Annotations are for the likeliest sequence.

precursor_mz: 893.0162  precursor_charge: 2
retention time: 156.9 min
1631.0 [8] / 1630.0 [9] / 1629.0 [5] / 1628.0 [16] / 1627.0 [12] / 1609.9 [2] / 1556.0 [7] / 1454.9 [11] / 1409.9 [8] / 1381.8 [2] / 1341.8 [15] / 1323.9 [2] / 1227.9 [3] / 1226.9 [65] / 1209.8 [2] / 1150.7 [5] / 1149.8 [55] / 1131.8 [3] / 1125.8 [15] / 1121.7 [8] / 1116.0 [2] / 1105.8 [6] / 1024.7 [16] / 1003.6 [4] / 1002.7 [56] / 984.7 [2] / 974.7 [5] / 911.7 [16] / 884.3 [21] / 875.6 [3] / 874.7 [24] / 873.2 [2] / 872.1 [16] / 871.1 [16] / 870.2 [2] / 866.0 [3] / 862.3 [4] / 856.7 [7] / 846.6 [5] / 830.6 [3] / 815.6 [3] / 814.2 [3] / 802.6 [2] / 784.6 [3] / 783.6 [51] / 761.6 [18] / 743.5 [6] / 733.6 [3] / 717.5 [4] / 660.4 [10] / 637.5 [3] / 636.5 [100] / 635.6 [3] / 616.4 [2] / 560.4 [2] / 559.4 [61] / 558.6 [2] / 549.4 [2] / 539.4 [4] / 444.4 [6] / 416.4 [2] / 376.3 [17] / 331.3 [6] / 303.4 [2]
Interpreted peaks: 376.3 y(1), 539.4 y(2), 636.5 y(3), 783.6 y(4), 911.7 y(5), 1024.7 y(6), 1125.8 y(7), 1226.9 y(8), 1341.8 y(9), 1454.9 y(10), 331.3 b(1), 444.4 b(2), 559.4 b(3), 660.4 b(4), 761.6 b(5), 874.7 b(6), 1002.7 b(7), 1149.8 b(8), 1409.9 b(10), 1209.8 y(8)-NH3, 1323.9 y(9)-H2O, 743.5 b(5)-H2O, 856.7 b(6)-H2O, 984.7 b(7)-H2O, 1131.8 b(8)-H2O, 303.4 a(1), 416.4 a(2), 733.6 a(5), 846.6 a(6), 974.7 a(7), 1121.7 a(8), 884.3 parent-H2O^2, 560.4 b(3)+i, 637.5 y(3)+i, 784.6 y(4)+i, 875.6 b(6)+i, 1003.6 b(7)+i, 1150.7 b(8)+i, 1227.9 y(8)+i
Leading candidate: (+229.16)-TLDTTLQFPYK(+229.16) (0.99)
Mods: a TMT 6/10/11-plex tag on the N-terminus and a TMT 6/10/11-plex tag on K11
Bonds covered: 10 of 10
Protein: Guanine nucleotide exchange factor VAV3 (VAV3, Q9UKW4)
Location: 757-767
Organism: Homo sapiens
Order not shown by the fragments: none

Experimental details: Species of origin: Homo sapiens. Experimental condition: run type: fraction series; strain: Jurkat; material: cells; health: T-cell acute lymphoblastic leukemia cell line; time: 4 hours; tmt channels: vehicle (DMSO) x3, ALV1 1 µM, ALV2 1 µM; fraction: 18. Digestion enzyme: trypsin. Mass spectrometer Orbitrap Fusion Lumos, fragmentation CID. Fragment m/z values are accurate only to about 0.5.